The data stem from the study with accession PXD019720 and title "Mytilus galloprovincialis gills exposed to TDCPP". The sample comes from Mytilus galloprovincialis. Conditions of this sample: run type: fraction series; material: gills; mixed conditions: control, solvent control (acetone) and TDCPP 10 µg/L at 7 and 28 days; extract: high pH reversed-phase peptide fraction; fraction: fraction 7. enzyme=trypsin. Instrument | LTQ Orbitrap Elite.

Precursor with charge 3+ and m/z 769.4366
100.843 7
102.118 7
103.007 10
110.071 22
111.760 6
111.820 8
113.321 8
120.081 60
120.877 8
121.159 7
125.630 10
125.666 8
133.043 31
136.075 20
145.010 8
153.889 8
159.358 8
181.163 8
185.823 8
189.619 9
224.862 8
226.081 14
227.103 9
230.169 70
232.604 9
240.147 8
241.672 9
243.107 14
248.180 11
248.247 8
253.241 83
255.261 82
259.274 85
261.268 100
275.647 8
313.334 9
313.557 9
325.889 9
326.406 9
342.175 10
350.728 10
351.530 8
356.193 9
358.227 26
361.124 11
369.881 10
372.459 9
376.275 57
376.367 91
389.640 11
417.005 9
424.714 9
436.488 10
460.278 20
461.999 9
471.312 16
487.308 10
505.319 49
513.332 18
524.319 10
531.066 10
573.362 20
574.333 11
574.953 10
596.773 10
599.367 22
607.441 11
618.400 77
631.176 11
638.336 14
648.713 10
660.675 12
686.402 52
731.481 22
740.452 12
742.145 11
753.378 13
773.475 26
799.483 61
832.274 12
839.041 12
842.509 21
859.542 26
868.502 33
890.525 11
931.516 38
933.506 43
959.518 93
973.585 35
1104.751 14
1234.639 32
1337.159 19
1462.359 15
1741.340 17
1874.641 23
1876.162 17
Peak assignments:
  376.275 y1
  505.319 y2
  618.400 y3
  731.481 y4
  859.542 y5
  973.585 y6
  358.227 b1
  471.312 b2
  599.367 b3
  686.402 b4
  799.483 b5
  959.518 b6
  1234.639 b8
  487.308 y2-H2O
  842.509 y5-NH3
  931.516 a6
  342.175 int(QVN)
  356.193 int(NQI)
  120.081 immonium F
  133.043 immonium C(cam)
  230.169 whole tag
Candidates, best first:
1) [TMT6plex]-QIQSLC[Carbamidomethyl]FQVNQIIEK[TMT6plex] - 99%
Mods: a TMT 6/10/11-plex tag on the N-terminus, carbamidomethylation on C6 and a TMT 6/10/11-plex tag on K15
Calculated monoisotopic mass: 2305.2870 Da
Mass error: +0.4 ppm
Matched intensity: 39%
Cleavages seen: 13 of 14
From protein: COP9 signalosome complex subunit 4 (MGAL_10B001516, A0A8B6CLS4)
Protein positions: 236-250
Taxon: Mytilus galloprovincialis
Measured neutral mass: 2305.288 Da
Order not shown by the fragments: F7-Q8